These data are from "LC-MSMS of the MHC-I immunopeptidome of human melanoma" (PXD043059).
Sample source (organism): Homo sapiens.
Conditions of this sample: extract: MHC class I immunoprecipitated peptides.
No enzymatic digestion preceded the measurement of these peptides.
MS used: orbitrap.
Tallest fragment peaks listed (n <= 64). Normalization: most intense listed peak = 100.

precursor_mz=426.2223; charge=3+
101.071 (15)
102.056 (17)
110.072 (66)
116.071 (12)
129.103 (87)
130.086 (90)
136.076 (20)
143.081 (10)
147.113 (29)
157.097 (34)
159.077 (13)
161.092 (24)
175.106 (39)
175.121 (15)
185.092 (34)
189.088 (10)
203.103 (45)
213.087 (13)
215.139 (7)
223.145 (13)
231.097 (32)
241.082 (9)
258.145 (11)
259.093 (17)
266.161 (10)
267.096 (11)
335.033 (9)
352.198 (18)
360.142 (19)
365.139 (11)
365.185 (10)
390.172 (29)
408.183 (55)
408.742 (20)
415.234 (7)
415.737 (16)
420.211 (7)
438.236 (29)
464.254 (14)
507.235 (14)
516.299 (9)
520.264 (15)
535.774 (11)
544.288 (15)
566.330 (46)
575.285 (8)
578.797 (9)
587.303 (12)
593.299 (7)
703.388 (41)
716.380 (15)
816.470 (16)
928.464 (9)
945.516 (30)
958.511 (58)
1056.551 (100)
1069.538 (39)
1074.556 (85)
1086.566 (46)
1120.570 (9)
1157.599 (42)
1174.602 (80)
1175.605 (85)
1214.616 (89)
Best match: TTEELHKYQK (near certain)
Modified residues: none; Elemental formula: C56H89N15O19; Calculated mass: 1275.6459 Da; Share of listed intensity explained: 59%; Protein match: Kinesin-like protein KIF20A (KIF20A, O95235); Protein positions: 706-715; Observed mass: 1275.645 Da
Interpreted peaks:
101.071 (15) immonium Q
102.056 (17) immonium E
110.072 (66) immonium H
116.071 (12) none
129.103 (87) y1-18
130.086 (90) y1-17
136.076 (20) immonium Y
143.081 (10) none
147.113 (29) y1
157.097 (34) none
159.077 (13) none
161.092 (24) none
175.106 (39) a2
175.121 (15) none
185.092 (34) b2-18
189.088 (10) none
203.103 (45) b2
213.087 (13) internal TE-18
215.139 (7) none
223.145 (13) none
231.097 (32) internal TE
241.082 (9) internal EE-18
258.145 (11) y2-17
259.093 (17) internal EE
266.161 (10) internal HK
267.096 (11) none
335.033 (9) none
352.198 (18) y5^2
360.142 (19) internal TEE
365.139 (11) none
365.185 (10) none
390.172 (29) none
408.183 (55) none
408.742 (20) y6^2
415.234 (7) none
415.737 (16) none
420.211 (7) none
438.236 (29) y3
464.254 (14) y7-18^2
507.235 (14) none
516.299 (9) none
520.264 (15) none
535.774 (11) none
544.288 (15) none
566.330 (46) y4
575.285 (8) none
578.797 (9) none
587.303 (12) none
593.299 (7) none
703.388 (41) y5
716.380 (15) none
816.470 (16) y6
928.464 (9) none
945.516 (30) y7
958.511 (58) none
1056.551 (100) y8-18
1069.538 (39) none
1074.556 (85) y8
1086.566 (46) none
1120.570 (9) none
1157.599 (42) y9-18
1174.602 (80) none
1175.605 (85) y9
1214.616 (89) none